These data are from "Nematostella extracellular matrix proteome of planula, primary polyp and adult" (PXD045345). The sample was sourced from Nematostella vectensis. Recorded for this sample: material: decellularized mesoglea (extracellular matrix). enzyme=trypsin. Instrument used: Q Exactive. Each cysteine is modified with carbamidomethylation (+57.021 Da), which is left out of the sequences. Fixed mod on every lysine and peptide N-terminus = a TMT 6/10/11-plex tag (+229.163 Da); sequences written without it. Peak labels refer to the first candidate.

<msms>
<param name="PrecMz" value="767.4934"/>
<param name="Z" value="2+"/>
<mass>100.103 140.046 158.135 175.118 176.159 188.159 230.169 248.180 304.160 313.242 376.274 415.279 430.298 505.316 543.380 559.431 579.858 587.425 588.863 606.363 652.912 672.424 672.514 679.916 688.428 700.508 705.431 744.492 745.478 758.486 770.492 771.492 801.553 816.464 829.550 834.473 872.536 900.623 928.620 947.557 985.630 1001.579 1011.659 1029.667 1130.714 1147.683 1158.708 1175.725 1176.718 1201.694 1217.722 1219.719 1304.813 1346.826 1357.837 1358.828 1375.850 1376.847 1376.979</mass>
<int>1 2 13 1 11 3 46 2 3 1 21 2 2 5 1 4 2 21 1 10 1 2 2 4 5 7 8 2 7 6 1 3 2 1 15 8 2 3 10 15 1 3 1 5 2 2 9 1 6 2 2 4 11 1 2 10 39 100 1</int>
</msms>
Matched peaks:
376.274,y1 +K
505.316,y2 +E
606.363,y3 +T
705.431,y4 +V
834.473,y5 +E
947.557,y6 +I
587.425,b1 +K
700.508,b2 +I
829.550,b3 +E
928.620,b4 +V
1029.667,b5 +T
1158.708,b6 +E
579.858,b6²⁺
816.464,y5-H2O
1011.659,b5-H2O
559.431,a1
672.514,a2
801.553,a3
900.623,a4
1130.714,a6
758.486,precursor-H2O²⁺
230.169,cleaved tag
Plausible peptides:
#1 KIEVTEK (high, 90%)
#2 KLEVTEK (very low, 5%)
Molecular formula: C61[13C]12H127N12[15N]3O19
Calculated mass: 1532.9746 Da
Matched intensity: 45%
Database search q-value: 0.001
Residues the ladder does not order: none